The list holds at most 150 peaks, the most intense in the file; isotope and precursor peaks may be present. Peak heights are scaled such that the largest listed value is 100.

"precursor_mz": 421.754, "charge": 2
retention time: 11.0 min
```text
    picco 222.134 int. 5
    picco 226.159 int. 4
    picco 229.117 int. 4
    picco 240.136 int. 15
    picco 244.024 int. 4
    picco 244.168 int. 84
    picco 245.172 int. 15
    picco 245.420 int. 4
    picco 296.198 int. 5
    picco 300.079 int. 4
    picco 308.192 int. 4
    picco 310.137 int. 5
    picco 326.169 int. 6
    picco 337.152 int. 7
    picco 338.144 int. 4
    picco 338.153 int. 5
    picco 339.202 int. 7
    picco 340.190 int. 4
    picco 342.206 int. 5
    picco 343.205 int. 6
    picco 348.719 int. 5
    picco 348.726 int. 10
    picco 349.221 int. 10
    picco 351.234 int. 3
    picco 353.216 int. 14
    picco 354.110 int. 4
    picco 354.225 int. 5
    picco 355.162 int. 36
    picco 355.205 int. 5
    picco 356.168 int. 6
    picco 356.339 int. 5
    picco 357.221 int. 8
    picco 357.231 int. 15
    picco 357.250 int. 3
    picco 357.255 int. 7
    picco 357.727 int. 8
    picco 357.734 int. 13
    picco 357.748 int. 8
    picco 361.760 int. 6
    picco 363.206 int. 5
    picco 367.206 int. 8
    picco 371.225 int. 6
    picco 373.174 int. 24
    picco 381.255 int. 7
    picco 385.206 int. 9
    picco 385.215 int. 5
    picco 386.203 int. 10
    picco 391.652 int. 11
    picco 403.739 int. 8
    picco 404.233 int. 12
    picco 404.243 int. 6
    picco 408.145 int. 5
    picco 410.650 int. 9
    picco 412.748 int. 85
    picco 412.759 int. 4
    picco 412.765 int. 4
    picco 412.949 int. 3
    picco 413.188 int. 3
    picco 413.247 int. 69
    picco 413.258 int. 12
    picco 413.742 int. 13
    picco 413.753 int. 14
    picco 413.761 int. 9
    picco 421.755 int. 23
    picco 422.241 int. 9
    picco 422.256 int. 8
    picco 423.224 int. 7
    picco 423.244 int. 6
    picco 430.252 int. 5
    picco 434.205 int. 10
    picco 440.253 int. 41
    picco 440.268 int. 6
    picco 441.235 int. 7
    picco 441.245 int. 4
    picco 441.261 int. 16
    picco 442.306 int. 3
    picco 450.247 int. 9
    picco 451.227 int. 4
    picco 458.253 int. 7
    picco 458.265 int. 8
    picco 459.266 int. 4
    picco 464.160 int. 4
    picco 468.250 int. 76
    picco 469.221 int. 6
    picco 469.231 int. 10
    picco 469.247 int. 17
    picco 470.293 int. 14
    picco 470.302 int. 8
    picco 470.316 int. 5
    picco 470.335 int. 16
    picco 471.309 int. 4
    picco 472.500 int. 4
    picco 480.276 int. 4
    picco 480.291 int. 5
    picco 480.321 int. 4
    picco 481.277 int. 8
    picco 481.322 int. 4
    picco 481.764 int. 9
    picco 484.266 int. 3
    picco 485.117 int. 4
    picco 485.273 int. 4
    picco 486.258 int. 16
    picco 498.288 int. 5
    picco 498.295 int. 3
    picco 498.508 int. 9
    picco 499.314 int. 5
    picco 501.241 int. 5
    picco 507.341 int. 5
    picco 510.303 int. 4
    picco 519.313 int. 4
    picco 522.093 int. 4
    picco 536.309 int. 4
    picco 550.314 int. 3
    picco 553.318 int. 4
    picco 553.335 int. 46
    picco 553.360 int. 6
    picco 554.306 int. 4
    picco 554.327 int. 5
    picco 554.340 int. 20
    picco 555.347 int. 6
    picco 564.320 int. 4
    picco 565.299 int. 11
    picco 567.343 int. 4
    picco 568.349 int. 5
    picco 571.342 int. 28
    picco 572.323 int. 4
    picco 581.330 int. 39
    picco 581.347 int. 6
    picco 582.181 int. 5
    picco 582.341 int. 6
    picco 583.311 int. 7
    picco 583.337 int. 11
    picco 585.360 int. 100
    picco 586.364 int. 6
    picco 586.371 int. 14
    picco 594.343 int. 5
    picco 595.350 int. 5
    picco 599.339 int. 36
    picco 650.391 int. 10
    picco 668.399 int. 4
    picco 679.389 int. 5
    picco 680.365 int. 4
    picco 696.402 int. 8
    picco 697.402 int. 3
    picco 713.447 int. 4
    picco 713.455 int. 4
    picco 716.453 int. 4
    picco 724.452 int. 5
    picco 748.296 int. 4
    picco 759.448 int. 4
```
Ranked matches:
1. EKDLIPK (very likely)
Chemical formula: C38H67N9O12 | Monoisotopic mass: 841.4909 Da | Explained intensity: 42% | Bond coverage: 6 of 6 | Measured neutral mass: 841.493 Da
What each peak is: 585.360 = y5 | 412.748 = prec-H2O++ | 244.168 = y2 | 468.250 = b4-H2O | 581.330 = b5-H2O | 355.162 = b3-H2O | 599.339 = b5 | 373.174 = b3 | 421.755 = prec++ | 486.258 = b4 | 470.335 = y4 | 357.231 = y6++ | 245.172 = y2 isotope | 240.136 = b2-H2O | 469.231 = b4-NH3 | 458.265 = a4 | 470.302 = int KDLI | 696.402 = b6 | 422.256 = prec++ isotope | 357.255 = y3 | 586.364 = y5 isotope | 356.168 = b3-H2O isotope | 342.206 = int DLI | 348.719 = y6-NH3++ | 340.190 = b6-NH3++ | 713.455 = y6 | 459.266 = a4 isotope | 668.399 = a6 | 471.309 = int KDLI isotope | 567.343 = y5-H2O | 229.117 = int DL | 697.402 = b6 isotope

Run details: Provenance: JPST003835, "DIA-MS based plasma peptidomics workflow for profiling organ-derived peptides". The sample was prepared from Mus musculus. Sample details: material: liver; extract: endogenous peptide extract. The spectra come from peptides that were not subjected to protease digestion. MS used: timsTOF HT.